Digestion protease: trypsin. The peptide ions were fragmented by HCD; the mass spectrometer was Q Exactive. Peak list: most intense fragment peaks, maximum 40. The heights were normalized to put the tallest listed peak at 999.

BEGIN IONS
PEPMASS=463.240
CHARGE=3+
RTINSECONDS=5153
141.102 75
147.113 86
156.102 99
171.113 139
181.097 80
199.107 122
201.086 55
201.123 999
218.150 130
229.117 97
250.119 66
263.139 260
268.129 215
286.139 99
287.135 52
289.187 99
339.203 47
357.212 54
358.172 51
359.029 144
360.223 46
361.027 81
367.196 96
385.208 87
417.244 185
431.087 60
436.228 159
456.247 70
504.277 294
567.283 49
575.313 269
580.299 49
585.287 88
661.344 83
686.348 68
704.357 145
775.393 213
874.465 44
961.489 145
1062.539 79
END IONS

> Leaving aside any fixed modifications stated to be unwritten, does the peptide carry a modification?
No, none to report.

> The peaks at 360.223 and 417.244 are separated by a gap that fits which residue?
The gap comes to 57.021. The residue that fits is glycine (G), residue mass 57.021.

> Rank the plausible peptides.
DIPTSVAEASGAAAK
How sure: firm

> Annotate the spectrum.
ion	m/z
y1 +K	147.113
y2 +A	218.150
y3 +A	289.187
y4 +A	360.223
y5 +G	417.244
y6 +S	504.277
y7 +A	575.313
y8 +E	704.357
y9 +A	775.393
y10 +V	874.465
y11 +S	961.489
y12 +T	1062.539
y13²⁺ +P	580.299
b2 +DI	229.117
y8-H2O	686.348
a2	201.123
int VA	171.113
int PT-H2O	181.097
int PT	199.107
int AE	201.086
int PTS-H2O	268.129
int PTS	286.139
int ASGA	287.135
int PTSV	385.208
int PTSVA	456.247
int PTSVAE	585.287

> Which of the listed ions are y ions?
y1, y2, y3, y4, y5, y6, y7, y8, y9, y10, y11, y12 and y13.

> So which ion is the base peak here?
Peak m/z 201.123 -> a2: the first 2 residues (DI), charge 1+, minus CO.